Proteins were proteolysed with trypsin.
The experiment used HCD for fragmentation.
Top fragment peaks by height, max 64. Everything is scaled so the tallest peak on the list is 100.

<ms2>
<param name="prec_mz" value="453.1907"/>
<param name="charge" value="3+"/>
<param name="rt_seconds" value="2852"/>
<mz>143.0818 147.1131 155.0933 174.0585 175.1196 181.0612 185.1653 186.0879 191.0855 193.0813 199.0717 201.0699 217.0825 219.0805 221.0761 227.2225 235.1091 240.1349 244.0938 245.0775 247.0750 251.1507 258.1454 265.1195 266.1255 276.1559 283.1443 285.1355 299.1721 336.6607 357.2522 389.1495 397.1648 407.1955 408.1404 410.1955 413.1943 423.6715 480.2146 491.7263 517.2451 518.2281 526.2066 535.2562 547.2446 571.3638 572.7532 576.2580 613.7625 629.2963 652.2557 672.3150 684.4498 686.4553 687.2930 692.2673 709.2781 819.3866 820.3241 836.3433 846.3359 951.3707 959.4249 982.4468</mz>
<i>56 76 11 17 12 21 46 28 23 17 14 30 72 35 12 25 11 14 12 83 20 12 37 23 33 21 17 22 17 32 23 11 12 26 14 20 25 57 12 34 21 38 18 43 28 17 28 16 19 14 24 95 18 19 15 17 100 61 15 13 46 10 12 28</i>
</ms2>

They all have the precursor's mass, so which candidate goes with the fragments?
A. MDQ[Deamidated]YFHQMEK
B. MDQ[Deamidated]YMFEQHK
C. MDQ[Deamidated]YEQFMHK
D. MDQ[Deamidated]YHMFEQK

A - MDQ[Deamidated]YFHQMEK.

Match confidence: confident, 99%
Peak annotations: {"y5": 672.3150, "y1": 147.1131, "y6": 819.3866, "y4": 535.2562, "y4-NH3": 518.2281, "y2-H2O": 258.1454, "a2": 219.0805, "y7(2+)": 491.7263, "y5(2+)": 336.6607, "y8-H2O(2+)": 547.2446, "y7": 982.4468, "y3": 407.1955, "internal FHQ": 413.1943, "y2": 276.1559, "y4-H2O": 517.2451, "b2": 247.0750, "y6(2+)": 410.1955, "y9(2+)": 613.7625, "internal HQME": 526.2066, "internal YFHQ": 576.2580, "internal DQ[Deamidated]Y": 408.1404, "internal HQM": 397.1648, "internal QME": 389.1495, "b7": 951.3707}